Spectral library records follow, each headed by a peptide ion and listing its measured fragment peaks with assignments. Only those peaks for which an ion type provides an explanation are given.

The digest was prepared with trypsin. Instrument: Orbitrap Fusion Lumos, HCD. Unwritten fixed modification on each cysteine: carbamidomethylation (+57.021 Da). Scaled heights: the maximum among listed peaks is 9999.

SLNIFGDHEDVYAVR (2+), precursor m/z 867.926
136.0761 <2644> imm. Y
173.1290 <5415> a2
175.1195 <3915> y1
201.1239 <3967> b2
315.1674 <9999> b3
428.2523 <2623> b4
607.3583 <3461> y5
654.3066 <4350> y11++
767.8698 <2826> y13++
988.4875 <5018> y8
1160.5354 <7721> y10
1307.6036 <7060> y11
Posterior probability: 0.99

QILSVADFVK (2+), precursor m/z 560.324
84.0448 <1053> imm. Q-NH3
84.0811 <981> imm. K-NH3
86.0968 <8808> imm. L/I
120.0812 <4489> imm. F
129.1027 <3254> y1-H2O
130.0867 <1332> y1-NH3
147.1133 <3029> y1
173.1290 <1242> LS-CO internal
201.1240 <2256> LS internal
214.1557 <8388> a2
224.1402 <2676> b2-H2O
242.1508 <2778> b2
246.1821 <1128> y2
337.2248 <973> b3-H2O
338.2087 <1340> b3-NH3
393.2513 <1747> y3
425.2411 <1002> b4-NH3
508.2784 <1131> y4
551.3209 <9999> prec-H2O++
579.3157 <5239> y5
678.3845 <3330> y6
709.3903 <1586> b7-H2O
765.4164 <7709> y7
856.4586 <967> b8-H2O
878.5002 <7050> y8
Posterior probability: 0.99